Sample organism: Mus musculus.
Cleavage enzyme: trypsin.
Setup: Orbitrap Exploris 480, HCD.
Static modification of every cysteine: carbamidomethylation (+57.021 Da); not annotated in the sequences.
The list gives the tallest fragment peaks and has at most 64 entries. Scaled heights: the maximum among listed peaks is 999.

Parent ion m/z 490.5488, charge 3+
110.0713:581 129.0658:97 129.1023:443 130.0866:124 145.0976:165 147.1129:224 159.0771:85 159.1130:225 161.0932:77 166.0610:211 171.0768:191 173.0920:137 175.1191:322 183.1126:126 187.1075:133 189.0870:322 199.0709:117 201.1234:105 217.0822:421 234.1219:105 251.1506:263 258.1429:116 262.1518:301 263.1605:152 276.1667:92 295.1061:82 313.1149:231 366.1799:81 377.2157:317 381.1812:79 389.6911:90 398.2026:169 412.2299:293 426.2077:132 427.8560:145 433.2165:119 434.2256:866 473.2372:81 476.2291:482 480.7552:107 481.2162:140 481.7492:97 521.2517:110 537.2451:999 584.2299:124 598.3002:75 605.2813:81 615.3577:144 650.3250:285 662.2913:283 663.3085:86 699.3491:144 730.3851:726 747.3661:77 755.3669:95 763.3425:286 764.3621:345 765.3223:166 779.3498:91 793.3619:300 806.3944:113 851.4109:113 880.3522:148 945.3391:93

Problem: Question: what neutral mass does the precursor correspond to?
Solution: Multiplying (m/z − 1.00728) by 3 gives a neutral mass of 1468.625 Da.

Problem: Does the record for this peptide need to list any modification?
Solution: Negative.

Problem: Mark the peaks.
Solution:
- 110.07: imm. H
- 129.10: y1-18
- 130.09: y1-17
- 147.11: y1
- 161.09: a2
- 171.08: b2-18
- 189.09: b2
- 258.14: y2-17
- 263.16: y4^2
- 412.23: y3
- 427.86: y10^3
- 584.23: b5
- 755.37: y6

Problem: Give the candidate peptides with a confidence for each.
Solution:
  TSHEEMDDLHQK, probability 0.99